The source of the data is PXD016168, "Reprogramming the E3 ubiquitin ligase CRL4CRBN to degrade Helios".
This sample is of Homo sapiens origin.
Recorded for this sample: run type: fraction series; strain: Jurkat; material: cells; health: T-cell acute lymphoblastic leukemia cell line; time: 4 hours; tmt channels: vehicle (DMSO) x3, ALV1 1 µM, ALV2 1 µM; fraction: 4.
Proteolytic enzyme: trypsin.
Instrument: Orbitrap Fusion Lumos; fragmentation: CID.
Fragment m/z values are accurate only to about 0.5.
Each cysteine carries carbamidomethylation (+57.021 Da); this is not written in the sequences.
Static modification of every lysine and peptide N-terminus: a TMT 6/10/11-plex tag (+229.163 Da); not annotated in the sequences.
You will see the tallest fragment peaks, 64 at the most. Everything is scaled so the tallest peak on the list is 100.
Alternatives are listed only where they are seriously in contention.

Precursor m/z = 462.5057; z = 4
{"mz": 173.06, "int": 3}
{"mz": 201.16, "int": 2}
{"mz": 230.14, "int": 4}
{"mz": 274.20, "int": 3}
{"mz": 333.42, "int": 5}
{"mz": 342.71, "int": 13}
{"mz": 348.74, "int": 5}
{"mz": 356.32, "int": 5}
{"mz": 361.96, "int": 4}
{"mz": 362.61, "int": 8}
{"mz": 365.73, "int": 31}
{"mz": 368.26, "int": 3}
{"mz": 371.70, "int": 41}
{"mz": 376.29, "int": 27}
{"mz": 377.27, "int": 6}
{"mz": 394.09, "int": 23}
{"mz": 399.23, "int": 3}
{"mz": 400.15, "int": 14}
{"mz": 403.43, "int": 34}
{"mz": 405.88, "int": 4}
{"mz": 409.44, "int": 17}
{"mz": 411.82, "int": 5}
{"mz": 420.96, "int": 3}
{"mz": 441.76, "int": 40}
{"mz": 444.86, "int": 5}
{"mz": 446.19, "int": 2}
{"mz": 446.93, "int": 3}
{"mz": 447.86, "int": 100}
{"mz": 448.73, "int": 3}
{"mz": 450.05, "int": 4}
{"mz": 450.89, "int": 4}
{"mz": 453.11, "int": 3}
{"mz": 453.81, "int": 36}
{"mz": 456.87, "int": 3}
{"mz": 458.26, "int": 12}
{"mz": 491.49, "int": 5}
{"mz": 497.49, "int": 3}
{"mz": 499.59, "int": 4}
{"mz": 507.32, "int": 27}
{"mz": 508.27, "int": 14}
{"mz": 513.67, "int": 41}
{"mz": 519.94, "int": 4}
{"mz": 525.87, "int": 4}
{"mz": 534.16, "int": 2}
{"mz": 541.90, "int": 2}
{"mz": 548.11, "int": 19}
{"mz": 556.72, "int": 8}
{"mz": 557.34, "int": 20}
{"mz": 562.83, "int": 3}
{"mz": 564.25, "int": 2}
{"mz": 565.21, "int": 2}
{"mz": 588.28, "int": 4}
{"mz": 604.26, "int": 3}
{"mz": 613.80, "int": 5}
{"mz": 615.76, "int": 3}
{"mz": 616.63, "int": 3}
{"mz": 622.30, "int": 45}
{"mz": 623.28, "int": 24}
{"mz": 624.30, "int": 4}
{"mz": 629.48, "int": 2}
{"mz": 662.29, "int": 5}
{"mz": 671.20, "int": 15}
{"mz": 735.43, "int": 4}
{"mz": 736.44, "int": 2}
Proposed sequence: RPGNFSHSLDMK (prob. 0.98)
PTMs: only the fixed ones
Chemical formula: C75[13C]8H133N21[15N]2O22S
Calculated monoisotopic mass: 1845.9925 Da
Error: +0.6 ppm
Bonds covered: 5 of 11
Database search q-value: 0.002
From protein: Acetyl-coenzyme A transporter 1 (SLC33A1, O00400)
Observed mass: 1845.994 Da
What each peak is: b7^3 at 342.71; b8^3 at 371.70; y1 at 376.29; y1 iso1 at 377.27; b9^3 at 409.44; b10^3 at 447.86; p-H2O^4 at 458.26; y2 at 507.32; b7^2 at 513.67; b8^2 at 556.72; y3 at 622.30; y3 iso1 at 623.28; b10^2 at 671.20; y4 at 735.43